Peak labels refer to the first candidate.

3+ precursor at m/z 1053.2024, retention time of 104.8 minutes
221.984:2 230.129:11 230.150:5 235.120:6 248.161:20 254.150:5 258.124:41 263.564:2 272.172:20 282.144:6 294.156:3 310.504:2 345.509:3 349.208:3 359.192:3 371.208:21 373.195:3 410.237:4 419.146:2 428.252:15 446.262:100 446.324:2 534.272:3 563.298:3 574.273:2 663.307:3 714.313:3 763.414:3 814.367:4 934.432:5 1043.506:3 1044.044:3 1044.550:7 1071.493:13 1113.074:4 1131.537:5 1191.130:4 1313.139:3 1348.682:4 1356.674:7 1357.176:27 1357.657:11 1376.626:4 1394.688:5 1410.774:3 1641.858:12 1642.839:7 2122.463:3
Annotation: 248.161 is y2 +TK, 349.208 is y3 +T, 446.262 is y4 +P, 1410.774 is y12, 258.124 is b2 +AW, 371.208 is b3 +L, 534.272 is b4 +Y, 934.432 is b8, 1071.493 is b9 +H, 1356.674 is b23²⁺, 230.150 is y2-H2O, 428.252 is y4-H2O, 230.129 is a2, 235.120 is int. HP, 294.156 is int. GVH, 563.298 is int. PHAEK
Likeliest peptide: AWLYEDGVHPHAEKNPRPLVWTDPTTK - 90%
PTMs: none
Molecular formula: C145H213N39O41
Intensity explained: 60%
Backbone bonds with an ion: 9 of 26
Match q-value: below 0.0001

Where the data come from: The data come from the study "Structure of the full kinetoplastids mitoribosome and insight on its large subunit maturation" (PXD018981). The study's record names Leishmania tarentolae and Trypanosoma cruzi cruzi. Enzyme used for proteolysis: trypsin. Fragment spectra were generated by HCD and measured on Q Exactive.